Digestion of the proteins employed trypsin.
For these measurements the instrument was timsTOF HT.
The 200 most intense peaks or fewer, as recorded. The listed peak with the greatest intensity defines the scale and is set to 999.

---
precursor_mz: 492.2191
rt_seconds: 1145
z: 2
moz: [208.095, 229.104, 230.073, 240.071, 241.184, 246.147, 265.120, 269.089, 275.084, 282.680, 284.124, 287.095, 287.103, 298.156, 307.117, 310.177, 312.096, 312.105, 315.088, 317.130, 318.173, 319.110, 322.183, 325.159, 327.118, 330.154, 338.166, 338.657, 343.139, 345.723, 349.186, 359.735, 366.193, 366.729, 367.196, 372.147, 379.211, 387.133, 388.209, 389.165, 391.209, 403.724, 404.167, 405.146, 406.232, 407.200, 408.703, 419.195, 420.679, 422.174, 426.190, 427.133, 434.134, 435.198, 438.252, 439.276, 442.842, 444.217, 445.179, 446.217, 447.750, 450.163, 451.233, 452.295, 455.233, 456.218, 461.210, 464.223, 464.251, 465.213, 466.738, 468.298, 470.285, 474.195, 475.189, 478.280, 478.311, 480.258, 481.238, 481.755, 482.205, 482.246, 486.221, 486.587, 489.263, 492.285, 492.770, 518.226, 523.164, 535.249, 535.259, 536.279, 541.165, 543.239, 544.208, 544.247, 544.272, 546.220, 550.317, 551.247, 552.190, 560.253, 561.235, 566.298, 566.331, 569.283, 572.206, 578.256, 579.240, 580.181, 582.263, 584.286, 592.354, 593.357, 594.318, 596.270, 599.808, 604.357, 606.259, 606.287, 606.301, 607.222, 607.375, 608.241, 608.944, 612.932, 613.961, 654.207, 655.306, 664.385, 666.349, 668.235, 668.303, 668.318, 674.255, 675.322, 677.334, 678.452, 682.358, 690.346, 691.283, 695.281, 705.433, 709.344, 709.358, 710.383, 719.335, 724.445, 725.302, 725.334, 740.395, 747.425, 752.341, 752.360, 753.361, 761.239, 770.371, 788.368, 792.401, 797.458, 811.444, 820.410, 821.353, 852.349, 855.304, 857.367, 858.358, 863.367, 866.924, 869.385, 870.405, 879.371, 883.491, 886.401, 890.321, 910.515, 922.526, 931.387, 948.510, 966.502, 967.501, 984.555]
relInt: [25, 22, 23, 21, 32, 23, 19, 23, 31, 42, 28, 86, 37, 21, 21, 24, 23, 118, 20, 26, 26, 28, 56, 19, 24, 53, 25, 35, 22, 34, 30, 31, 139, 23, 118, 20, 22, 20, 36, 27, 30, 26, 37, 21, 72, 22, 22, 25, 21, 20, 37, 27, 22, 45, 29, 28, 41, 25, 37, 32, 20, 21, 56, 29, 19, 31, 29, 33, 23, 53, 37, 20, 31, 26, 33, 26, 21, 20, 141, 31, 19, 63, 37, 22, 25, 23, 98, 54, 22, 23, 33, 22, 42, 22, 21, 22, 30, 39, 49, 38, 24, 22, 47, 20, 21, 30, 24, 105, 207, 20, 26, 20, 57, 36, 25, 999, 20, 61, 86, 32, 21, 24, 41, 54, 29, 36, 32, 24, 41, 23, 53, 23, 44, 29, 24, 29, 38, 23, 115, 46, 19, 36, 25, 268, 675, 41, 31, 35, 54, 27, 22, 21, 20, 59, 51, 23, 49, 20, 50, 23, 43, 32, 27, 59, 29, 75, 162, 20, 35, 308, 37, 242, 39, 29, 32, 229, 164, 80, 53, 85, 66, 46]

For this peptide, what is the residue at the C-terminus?
Lysine, symbol K.

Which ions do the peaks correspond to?
310.177: y2 +YK
481.238: y4 +NG
596.270: y5 +D
709.358: y6 +I
869.385: y7 +C(cam)
435.198: y7++
275.084: b2 +NC(cam)
674.255: b6
349.186: y3-H2O
464.223: y4-NH3
578.256: y5-H2O
579.240: y5-NH3
852.349: y7-NH3
426.190: y7-H2O++
287.103: internal-DNG
450.163: internal-DNGY
482.246: y4 M+1

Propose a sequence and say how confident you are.
* NC(cam)IDNGYK (firm)

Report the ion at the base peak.
The m/z 596.270 peak is y5, meaning the last 5 residues (DNGYK), charge 1+.

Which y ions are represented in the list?
y2, y4, y5, y6 and y7.

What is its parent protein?
Streptolysin O (D1632_04105, A0A3M7LGB3), residues 386 to 393.